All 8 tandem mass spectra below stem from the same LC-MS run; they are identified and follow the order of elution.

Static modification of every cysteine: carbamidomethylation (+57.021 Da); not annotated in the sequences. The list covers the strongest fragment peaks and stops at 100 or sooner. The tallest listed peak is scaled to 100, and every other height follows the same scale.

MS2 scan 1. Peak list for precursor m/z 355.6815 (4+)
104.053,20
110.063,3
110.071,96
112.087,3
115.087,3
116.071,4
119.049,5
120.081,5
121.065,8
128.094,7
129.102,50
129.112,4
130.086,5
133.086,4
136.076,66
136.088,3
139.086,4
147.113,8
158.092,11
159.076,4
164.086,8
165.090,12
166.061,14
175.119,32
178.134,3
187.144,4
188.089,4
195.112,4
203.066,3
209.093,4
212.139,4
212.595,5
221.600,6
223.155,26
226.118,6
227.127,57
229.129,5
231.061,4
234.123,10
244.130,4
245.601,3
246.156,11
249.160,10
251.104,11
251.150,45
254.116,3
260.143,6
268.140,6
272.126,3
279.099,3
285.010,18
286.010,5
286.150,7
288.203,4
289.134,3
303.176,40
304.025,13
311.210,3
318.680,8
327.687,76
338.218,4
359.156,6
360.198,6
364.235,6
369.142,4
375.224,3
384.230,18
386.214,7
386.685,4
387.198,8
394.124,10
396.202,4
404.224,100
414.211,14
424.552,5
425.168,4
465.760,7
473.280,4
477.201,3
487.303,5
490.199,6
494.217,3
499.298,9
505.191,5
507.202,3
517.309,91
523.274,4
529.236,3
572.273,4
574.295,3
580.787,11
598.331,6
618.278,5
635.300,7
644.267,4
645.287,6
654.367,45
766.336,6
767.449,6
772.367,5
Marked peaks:
175.12 y1
246.16 y2
303.18 y3
404.22 y4
517.31 y5
654.37 y6
327.69 y6^2
767.45 y7
384.23 y7^2
465.76 y8^2
523.27 y9^2
580.79 y10^2
260.14 b2
188.09 b3^2
490.20 b4
245.60 b4^2
766.34 b6
158.09 y1-NH3
229.13 y2-NH3
286.15 y3-NH3
386.21 y4-H2O
387.20 y4-NH3
499.30 y5-H2O
318.68 y6-H2O^2
375.22 y7-H2O^2
572.27 y10-NH3^2
159.08 internal TG
203.07 internal N(+0.98)D-CO
223.16 internal IH-CO
231.06 internal N(+0.98)D
244.13 internal KN(+0.98)
251.10 internal DY-CO
251.15 internal IH
279.10 internal DY
359.16 internal KN(+0.98)D
364.24 internal IHI
394.12 internal N(+0.98)DY
414.21 internal YIH
529.24 internal DYIH
104.05 Imm-M
110.07 Imm-H
112.09 Imm-R-NH3
129.11 Imm-R
136.08 Imm-Y
Candidates:
1. MKN(+0.98)DYIHITGAR 98%
Intensity explained: 68%

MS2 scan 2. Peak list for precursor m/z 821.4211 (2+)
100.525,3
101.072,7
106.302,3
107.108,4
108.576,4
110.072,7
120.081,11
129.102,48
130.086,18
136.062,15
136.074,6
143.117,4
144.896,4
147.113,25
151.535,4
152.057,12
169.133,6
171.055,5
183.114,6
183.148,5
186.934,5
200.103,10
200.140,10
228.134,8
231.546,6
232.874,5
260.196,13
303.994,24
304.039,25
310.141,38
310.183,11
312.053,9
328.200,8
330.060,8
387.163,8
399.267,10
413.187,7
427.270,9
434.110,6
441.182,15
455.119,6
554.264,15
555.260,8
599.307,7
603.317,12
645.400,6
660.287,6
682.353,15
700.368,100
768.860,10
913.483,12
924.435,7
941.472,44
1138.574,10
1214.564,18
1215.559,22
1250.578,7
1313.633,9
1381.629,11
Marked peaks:
147.11 y1
260.20 y2
603.32 y5
700.37 y6
1214.56 y11
1313.63 y12
200.14 b2
328.20 b3
427.27 b4
599.31 b6
941.47 b9
1250.58 b12
1381.63 b13
129.10 y1-H2O
130.09 y1-NH3
682.35 y6-H2O
183.11 b2-NH3
310.18 b3-H2O
924.44 b9-NH3
399.27 a4
200.10 internal AQ
228.13 internal QV
310.14 internal PPD
441.18 internal PPDM
554.26 internal PPDMI
101.07 Imm-Q
1215.56 y11 M+1
Candidates:
1. KAQVGDDNLPPDMIK at M+1 99%
Intensity explained: 66%

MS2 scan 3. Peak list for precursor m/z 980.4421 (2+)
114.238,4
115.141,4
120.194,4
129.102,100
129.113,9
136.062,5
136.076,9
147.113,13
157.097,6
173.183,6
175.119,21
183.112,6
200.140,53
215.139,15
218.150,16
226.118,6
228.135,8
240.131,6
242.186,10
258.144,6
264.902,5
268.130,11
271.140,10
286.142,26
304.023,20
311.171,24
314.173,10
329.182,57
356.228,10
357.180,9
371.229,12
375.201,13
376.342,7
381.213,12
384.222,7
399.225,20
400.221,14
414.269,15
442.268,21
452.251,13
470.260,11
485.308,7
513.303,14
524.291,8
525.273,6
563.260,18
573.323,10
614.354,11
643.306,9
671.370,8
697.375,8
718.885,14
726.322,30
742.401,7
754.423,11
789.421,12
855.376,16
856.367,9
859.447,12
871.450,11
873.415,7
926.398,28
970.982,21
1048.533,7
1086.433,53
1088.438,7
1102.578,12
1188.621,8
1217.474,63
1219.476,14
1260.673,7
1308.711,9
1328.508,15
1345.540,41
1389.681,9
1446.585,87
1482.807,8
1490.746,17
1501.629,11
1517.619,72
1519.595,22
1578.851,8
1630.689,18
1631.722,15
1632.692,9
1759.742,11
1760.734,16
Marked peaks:
175.12 y1
375.20 y3
563.26 y5
726.32 y6
855.38 y7
926.40 y8
1086.43 y9
1217.47 y10
1345.54 y11
1446.59 y12
1517.62 y13
1630.69 y14
1759.74 y15
200.14 b2
329.18 b3
442.27 b4
513.30 b5
614.35 b6
742.40 b7
1328.51 y11-NH3
183.11 b2-NH3
311.17 b3-H2O
414.27 a4
485.31 a5
258.14 internal KE
314.17 internal EIA
371.23 internal KEI
129.11 Imm-R
136.08 Imm-Y
1760.73 y15 M+1
Candidates:
1. AKEIATQMCAEYGMAER at M+1 99%
Intensity explained: 53%

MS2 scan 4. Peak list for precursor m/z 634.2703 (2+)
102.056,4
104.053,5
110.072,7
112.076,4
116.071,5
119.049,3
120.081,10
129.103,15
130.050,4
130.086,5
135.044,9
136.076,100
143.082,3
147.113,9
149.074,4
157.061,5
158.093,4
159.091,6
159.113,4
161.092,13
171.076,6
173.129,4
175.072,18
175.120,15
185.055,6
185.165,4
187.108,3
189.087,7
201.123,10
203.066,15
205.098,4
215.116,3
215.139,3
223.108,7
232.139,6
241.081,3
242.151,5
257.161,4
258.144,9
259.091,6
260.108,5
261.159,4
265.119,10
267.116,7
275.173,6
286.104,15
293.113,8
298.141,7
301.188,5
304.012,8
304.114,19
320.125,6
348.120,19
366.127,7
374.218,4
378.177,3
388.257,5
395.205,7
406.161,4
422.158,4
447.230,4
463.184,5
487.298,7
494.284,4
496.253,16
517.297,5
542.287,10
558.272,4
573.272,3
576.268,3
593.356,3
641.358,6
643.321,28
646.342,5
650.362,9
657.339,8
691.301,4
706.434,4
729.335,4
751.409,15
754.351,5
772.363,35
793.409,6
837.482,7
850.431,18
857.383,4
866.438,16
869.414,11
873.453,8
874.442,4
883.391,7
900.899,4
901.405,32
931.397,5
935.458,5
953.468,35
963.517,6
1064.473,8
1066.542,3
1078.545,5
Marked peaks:
175.12 y1
232.14 y2
395.21 y3
496.25 y4
643.32 y5
772.36 y6
901.41 y7
1064.47 y8
203.07 b2
366.13 b3
158.09 y1-NH3
215.12 y2-NH3
378.18 y3-NH3
754.35 y6-H2O
883.39 y7-H2O
185.06 b2-H2O
348.12 b3-H2O
175.07 a2
406.16 internal EEF
422.16 internal YEE
102.06 Imm-E
120.08 Imm-F
136.08 Imm-Y
Candidates:
1. DSYEEFTYGR at M+1 99%
Intensity explained: 40%

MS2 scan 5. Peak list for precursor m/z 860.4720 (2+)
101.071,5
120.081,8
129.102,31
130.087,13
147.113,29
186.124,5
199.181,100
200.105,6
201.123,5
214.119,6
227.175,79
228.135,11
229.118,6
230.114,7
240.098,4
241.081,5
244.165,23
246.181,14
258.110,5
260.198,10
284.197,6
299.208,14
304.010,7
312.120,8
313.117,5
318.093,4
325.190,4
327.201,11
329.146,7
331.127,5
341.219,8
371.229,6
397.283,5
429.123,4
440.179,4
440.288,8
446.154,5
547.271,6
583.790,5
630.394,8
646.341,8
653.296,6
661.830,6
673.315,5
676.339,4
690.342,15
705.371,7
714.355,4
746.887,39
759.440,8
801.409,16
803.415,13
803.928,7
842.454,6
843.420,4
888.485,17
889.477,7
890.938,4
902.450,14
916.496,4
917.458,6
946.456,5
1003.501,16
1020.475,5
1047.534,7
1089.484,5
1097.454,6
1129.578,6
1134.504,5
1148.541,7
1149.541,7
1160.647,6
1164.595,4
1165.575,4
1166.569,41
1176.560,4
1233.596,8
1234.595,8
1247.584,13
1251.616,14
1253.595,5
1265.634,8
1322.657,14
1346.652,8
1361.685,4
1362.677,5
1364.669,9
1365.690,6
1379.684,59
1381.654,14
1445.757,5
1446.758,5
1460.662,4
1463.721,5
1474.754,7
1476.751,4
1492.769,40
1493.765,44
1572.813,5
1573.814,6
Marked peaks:
147.11 y1
246.18 y2
630.39 y5
759.44 y6
888.49 y7
1003.50 y8
1166.57 y9
583.79 y9^2
1265.63 y10
1322.66 y11
661.83 y11^2
1379.68 y12
690.34 y12^2
1492.77 y13
746.89 y13^2
803.42 y14^2
227.18 b2
397.28 b4
1572.81 b14
129.10 y1-H2O
130.09 y1-NH3
1148.54 y9-H2O
1149.54 y9-NH3
1361.69 y12-H2O
1362.68 y12-NH3
1474.75 y13-H2O
199.18 a2
201.12 internal EV-CO
214.12 internal GGV
228.14 internal IGG
229.12 internal EV
284.20 internal IIG
327.20 internal IGGV
341.22 internal IIGG
1493.77 y13 M+1
1573.81 b14 M+1
Candidates:
1. IIIGGVYDEEREVVK at M+1 99%
Intensity explained: 62%

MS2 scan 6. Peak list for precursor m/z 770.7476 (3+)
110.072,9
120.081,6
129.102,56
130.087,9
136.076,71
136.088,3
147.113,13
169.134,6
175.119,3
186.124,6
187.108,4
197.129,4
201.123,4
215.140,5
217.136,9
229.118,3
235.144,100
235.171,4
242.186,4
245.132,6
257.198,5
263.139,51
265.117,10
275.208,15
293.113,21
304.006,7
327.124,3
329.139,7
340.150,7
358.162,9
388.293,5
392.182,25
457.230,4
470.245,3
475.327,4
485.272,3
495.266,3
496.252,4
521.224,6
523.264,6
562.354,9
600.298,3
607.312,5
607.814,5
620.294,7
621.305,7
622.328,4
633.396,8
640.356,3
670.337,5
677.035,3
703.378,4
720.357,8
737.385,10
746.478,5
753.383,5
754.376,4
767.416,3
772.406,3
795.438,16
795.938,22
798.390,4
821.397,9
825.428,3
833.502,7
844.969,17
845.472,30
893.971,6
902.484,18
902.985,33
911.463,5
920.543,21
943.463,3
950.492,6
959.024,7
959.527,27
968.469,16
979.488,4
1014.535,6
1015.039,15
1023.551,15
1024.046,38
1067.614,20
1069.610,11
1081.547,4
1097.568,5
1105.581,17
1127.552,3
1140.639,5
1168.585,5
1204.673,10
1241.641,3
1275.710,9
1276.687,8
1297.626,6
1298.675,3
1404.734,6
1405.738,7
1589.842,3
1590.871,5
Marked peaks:
147.11 y1
275.21 y2
388.29 y3
475.33 y4
562.35 y5
633.40 y6
746.48 y7
833.50 y8
920.54 y9
1067.61 y10
1204.67 y11
1275.71 y12
1404.73 y13
1589.84 y15
795.44 y15^2
844.97 y16^2
902.48 y17^2
959.02 y18^2
1023.55 y19^2
263.14 b2
392.18 b3
620.29 b5
621.31 b11^2
1081.55 b20^2
129.10 y1-H2O
130.09 y1-NH3
257.20 y2-H2O
893.97 y17-NH3^2
1014.54 y19-H2O^2
1015.04 y19-NH3^2
245.13 b2-H2O
235.14 a2
186.12 internal GK
201.12 internal SL
229.12 internal LD
242.19 internal LK
265.12 internal YE-CO
293.11 internal YE
340.15 internal ELD-H2O
358.16 internal ELD
457.23 internal ELDV
521.22 internal YELD
110.07 Imm-H
120.08 Imm-F
136.08 Imm-Y
795.94 y15^2 M+1
845.47 y16^2 M+1
902.99 y17^2 M+1
959.53 y18^2 M+1
1024.05 y19^2 M+1
1405.74 y13 M+1
Candidates:
1. VYELDVGKEAHFSSLASSLKK at M+2 99%
Intensity explained: 76%

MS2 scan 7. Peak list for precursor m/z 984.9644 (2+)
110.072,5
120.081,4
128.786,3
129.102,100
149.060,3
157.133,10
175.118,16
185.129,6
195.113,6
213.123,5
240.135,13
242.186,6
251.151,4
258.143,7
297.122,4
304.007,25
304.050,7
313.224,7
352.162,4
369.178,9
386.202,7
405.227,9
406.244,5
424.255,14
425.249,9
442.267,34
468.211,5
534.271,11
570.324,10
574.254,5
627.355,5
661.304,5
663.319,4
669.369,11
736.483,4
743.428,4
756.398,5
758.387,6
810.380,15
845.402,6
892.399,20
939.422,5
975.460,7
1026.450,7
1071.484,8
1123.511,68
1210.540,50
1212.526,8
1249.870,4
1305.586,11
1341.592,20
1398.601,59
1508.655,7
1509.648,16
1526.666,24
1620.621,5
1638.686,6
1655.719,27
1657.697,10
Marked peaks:
175.12 y1
405.23 y3
534.27 y4
663.32 y5
810.38 y6
939.42 y7
1026.45 y8
1123.51 y9
1210.54 y10
1341.59 y11
1398.60 y12
1526.67 y13
1655.72 y14
892.40 y15^2
185.13 b2
313.22 b3
442.27 b4
570.32 b5
627.36 b6
758.39 b7
1508.66 y13-H2O
1509.65 y13-NH3
1638.69 y14-NH3
424.26 b4-H2O
157.13 a2
975.46 p-H2O^2
240.14 internal KE-H2O
242.19 internal LK
258.14 internal KE
386.20 internal KEQ
120.08 Imm-F
Candidates:
1. ALKEQGMSPSEFEEMVR at M+1 99%
Intensity explained: 64%

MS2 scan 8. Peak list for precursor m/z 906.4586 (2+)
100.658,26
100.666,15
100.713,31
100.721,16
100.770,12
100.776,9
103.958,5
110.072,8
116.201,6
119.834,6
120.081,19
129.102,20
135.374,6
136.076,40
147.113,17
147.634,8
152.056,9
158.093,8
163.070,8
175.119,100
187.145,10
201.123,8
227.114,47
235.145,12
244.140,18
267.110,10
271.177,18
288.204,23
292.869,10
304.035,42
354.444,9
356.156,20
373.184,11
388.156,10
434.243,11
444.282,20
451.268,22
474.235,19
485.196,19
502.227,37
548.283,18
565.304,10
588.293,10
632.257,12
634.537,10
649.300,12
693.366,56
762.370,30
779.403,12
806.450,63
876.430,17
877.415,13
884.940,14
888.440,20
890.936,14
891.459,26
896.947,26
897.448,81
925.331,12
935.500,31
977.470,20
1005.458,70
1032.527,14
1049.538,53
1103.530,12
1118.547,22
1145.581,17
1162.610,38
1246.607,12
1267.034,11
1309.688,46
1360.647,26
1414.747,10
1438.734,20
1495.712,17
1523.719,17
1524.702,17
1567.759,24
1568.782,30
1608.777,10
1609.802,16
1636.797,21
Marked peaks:
175.12 y1
288.20 y2
451.27 y3
565.30 y4
693.37 y6
806.45 y7
935.50 y8
1049.54 y9
1162.61 y10
1309.69 y11
1438.73 y12
1567.76 y13
244.14 b2
373.18 b3
502.23 b4
649.30 b5
762.37 b6
876.43 b7
1005.46 b8
1118.55 b9
588.29 b10^2
1246.61 b11
1360.65 b12
1523.72 b13
1636.80 b14
158.09 y1-NH3
271.18 y2-NH3
434.24 y3-NH3
548.28 y4-NH3
1032.53 y9-NH3
1145.58 y10-NH3
227.11 b2-NH3
356.16 b3-NH3
485.20 b4-NH3
632.26 b5-NH3
474.24 a4
977.47 a8
1495.71 a13
896.95 p-H2O^2
897.45 p-NH3^2
120.08 Imm-F
136.08 Imm-Y
Candidates:
1. SREEFLNEIGANYIR at M+1 99%
Intensity explained: 68%

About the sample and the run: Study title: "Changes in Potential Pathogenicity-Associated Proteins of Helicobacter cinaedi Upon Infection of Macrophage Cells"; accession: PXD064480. The specimen is from Helicobacter cinaedi CCUG 18818 = ATCC BAA-847. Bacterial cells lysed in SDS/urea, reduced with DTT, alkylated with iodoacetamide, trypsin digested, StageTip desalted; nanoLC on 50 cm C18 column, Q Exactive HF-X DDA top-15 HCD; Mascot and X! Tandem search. Digested with trypsin.